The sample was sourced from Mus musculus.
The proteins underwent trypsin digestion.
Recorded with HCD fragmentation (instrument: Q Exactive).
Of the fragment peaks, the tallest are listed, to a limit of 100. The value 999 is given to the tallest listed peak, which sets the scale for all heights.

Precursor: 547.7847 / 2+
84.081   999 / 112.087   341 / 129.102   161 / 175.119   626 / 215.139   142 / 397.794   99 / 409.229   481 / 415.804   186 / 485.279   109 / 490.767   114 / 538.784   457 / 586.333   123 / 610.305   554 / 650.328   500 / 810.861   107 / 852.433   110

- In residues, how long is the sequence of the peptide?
  8 residues in total.

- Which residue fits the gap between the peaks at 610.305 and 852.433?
  The separation is 242.128, consistent with lysine (K) with a diglycine remnant of ubiquitin at residue mass 242.138.

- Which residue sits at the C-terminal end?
  Arginine, i.e. R.

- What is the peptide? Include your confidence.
  ELK[GG]SNPHR
Confidence: 0.90

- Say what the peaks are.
  * 175.119 = y(1)
* 409.229 = y(3)
* 610.305 = y(5)
* 852.433 = y(6)
* 485.279 = b(3)
* 215.139 = a(2)
* 538.784 = parent-H2O++
* 112.087 = R-NH3 immonium

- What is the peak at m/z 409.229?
  m/z 409.229 is identified as y(3), representing the last 3 residues (PHR), charge 1+.

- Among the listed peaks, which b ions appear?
  b3.

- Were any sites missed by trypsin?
  None.

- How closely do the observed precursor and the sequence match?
  m/z (calc) = 547.7887; error = -7.3 ppm.